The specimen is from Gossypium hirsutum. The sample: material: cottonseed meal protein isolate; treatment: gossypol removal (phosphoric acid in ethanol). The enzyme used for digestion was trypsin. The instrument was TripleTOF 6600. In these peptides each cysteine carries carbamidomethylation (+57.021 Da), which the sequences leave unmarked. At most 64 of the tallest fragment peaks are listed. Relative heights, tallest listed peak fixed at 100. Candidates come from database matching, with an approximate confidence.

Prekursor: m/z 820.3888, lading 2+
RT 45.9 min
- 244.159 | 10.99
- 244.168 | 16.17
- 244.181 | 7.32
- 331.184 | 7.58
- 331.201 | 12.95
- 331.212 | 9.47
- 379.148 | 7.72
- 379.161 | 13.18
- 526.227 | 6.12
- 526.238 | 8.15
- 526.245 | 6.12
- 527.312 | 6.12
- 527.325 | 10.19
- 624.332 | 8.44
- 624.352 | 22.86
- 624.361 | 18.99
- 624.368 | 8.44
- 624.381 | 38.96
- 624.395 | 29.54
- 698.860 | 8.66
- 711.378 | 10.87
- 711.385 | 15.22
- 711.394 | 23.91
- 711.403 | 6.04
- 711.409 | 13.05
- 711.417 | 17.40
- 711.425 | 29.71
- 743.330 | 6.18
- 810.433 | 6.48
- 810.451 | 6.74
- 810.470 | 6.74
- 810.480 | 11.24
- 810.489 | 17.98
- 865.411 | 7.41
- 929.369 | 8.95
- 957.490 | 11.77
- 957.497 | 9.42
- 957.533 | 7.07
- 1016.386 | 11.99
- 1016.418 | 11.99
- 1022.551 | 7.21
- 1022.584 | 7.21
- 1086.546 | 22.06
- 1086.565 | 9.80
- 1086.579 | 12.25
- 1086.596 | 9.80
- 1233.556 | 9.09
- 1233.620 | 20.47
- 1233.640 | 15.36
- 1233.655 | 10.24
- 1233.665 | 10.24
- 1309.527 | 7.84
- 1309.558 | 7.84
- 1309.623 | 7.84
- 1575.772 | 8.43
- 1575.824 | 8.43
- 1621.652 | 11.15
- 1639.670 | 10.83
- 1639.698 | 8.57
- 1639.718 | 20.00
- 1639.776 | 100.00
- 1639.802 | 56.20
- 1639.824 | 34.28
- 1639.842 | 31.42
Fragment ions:
y2 244.17
y3 331.20
y5 527.33
y6 624.37
y7 711.40
y8 810.47
b8 929.37
y9 957.50
b9 1016.42
y10-CH4SO 1022.55
y10 1086.55
y11 1233.62
b12 1309.56
Best hit: GEGYFEM[Oxidation]VSPPVSPK 0.90
Modified residues: oxidation on M7
Formula: C74H110N16O24S
Calculated mass: 1638.7600 Da
Mass error: +1.9 ppm
Intensity explained: 16%
Bond coverage: 9 of 14
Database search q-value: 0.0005
Stretches of unproven order: G1-Y4, P11-V12, P14-K15